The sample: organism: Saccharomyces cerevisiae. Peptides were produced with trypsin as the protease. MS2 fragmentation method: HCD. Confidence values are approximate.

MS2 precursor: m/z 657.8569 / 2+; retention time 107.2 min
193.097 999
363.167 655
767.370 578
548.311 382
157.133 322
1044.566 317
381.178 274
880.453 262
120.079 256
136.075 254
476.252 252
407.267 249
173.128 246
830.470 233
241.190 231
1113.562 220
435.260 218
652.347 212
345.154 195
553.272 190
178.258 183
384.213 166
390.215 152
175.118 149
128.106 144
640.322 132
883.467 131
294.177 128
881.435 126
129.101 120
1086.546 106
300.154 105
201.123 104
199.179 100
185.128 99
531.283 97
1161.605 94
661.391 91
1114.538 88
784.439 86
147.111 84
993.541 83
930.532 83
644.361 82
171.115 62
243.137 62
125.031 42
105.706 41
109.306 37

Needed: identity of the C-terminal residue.
The residue is arginine (R).

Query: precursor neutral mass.
1313.699 Da, which is the difference m/z − 1.00728 multiplied by 2.

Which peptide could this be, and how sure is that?
[Gln->pyro-Glu]-QPILLDVYSQR (99%)

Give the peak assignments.
136.075 Y immonium, 175.118 y1, 294.177 a3, 390.215 y3, 407.267 a4, 435.260 b4, 553.272 y4, 652.347 y5, 767.370 y6, 880.453 y7, 993.541 y8

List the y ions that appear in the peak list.
y1, y3, y4, y5, y6, y7 and y8.

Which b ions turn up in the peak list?
b4.